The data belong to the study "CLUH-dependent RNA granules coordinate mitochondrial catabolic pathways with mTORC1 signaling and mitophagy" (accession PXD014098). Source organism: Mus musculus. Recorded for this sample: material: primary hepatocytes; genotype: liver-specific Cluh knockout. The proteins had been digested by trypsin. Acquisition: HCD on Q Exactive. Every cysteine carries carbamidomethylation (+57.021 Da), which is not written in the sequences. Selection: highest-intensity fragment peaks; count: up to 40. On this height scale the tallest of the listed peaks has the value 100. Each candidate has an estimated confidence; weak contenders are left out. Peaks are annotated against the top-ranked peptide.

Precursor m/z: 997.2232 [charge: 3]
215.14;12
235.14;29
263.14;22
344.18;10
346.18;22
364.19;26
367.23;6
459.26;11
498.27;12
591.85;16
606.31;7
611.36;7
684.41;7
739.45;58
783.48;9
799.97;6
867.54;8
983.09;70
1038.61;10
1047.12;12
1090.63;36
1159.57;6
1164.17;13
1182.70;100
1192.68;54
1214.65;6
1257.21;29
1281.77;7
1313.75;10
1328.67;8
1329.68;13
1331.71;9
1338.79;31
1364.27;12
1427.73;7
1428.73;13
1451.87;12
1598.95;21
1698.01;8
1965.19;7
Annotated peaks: 739.45 y7 | 867.54 y8 +K | 1182.70 y11 +PFA | 591.85 y11²⁺ | 1281.77 y12 +V | 1338.79 y13 +G | 1451.87 y14 +L | 1598.95 y15 +F | 799.97 y15²⁺ | 1698.01 y16 +V | 1965.19 y19 +PVA | 983.09 y19²⁺ | 1047.12 y20²⁺ +Q | 1090.63 y21²⁺ +S | 1164.17 y22²⁺ +F | 1192.68 y23²⁺ +G | 1257.21 y24²⁺ +E | 1313.75 y25²⁺ +L | 1364.27 y26²⁺ +T | 263.14 b2 +YV | 364.19 b3 +T | 606.31 b5 +LE | 1038.61 y20-NH3²⁺ | 346.18 b3-H2O | 459.26 b4-H2O | 1214.65 b23-NH3²⁺ | 235.14 a2 | 215.14 int TL | 344.18 int TLE | 367.23 int PVAV
Peptide candidates:
1) YVTLEGFSQPVAVFLGVPFAKPPLGSLR (0.99)
Molecular formula: C144H221N33O36; Monoisotopic mass: 2988.6477 Da; Error: +0.0 ppm; Explained intensity: 88%; Cleavages seen: 16 of 27; Species: Mus musculus